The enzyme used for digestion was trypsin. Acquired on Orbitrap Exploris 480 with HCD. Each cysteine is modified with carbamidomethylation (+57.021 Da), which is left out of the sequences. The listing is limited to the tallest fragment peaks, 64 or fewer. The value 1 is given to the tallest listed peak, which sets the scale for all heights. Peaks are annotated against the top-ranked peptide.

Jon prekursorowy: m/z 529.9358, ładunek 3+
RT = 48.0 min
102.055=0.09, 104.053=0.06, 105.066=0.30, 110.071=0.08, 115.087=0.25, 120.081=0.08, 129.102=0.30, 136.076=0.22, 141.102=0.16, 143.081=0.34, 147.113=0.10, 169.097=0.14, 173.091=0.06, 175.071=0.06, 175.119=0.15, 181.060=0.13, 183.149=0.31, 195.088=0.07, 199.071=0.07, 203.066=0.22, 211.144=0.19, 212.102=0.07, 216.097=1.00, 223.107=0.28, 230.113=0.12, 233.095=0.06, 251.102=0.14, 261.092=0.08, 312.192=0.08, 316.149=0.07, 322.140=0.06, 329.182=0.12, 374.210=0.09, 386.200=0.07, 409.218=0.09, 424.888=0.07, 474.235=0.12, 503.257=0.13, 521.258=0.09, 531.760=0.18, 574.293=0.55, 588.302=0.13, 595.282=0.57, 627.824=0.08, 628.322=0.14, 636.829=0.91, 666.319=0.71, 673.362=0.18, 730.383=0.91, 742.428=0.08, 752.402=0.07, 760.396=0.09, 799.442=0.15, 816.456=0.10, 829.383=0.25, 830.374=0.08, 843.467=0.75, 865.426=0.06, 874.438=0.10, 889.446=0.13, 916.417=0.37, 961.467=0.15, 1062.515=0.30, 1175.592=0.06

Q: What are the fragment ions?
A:
E immonium	102.055
y1-H2O+	129.102
y1+	147.113
a2+	175.071
b2+	203.066
b3+	316.149
y12+++	424.888
y10++	531.760
y11++	588.302
y12-H2O++	627.824
y12-NH3++	628.322
y12++	636.829
y7+	760.396
y8+	874.438
y9+	961.467
y10+	1062.515
y11+	1175.592

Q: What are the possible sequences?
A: SDIPLTSNGEEAARK
ID confidence: 0.99
Also possible: n/a
Probable second peptide in the scan: SQLGVAEAAGR [z=2] - y1+ 175.119, b2+ 216.097, b3+ 329.182, b4+ 386.200, y5+ 503.257, y6+ 574.293, y7+ 673.362, y8+ 730.383, y9+ 843.467